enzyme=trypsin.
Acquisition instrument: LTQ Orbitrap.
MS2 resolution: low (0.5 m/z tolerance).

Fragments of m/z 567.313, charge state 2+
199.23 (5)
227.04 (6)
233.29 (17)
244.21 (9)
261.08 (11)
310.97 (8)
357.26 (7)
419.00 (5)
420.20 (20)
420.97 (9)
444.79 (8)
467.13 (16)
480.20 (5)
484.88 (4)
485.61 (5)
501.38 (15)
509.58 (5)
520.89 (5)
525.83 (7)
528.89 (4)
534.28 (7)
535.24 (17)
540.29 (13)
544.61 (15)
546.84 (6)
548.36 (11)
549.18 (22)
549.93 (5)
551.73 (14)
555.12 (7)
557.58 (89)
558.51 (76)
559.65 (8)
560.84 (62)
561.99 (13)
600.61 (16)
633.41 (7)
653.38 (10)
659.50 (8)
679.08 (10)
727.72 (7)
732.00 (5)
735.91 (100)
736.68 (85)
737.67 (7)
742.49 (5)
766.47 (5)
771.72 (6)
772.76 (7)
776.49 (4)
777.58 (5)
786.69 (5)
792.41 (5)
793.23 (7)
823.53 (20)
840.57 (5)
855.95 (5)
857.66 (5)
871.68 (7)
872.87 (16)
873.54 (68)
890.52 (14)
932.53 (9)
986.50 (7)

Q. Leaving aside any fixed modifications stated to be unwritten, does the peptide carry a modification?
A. No, none.

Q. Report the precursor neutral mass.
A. 1132.611 Da, which is the difference m/z − 1.00728 multiplied by 2.

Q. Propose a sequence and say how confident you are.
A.
  FISDAVGSLPK (fairly high, 95%)

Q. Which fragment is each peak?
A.
* 873.54 = y9+
* 233.29 = a2+
* 600.61 = y6+
* 501.38 = y5+
* 890.52 = b9+
* 261.08 = b2+
* 653.38 = y7-H2O+
* 244.21 = y2+
* 357.26 = y3+
* 633.41 = b6+
* 534.28 = b5+
* 777.58 = b8+

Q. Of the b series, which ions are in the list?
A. b2, b5, b6, b8 and b9.

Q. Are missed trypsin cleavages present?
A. None present.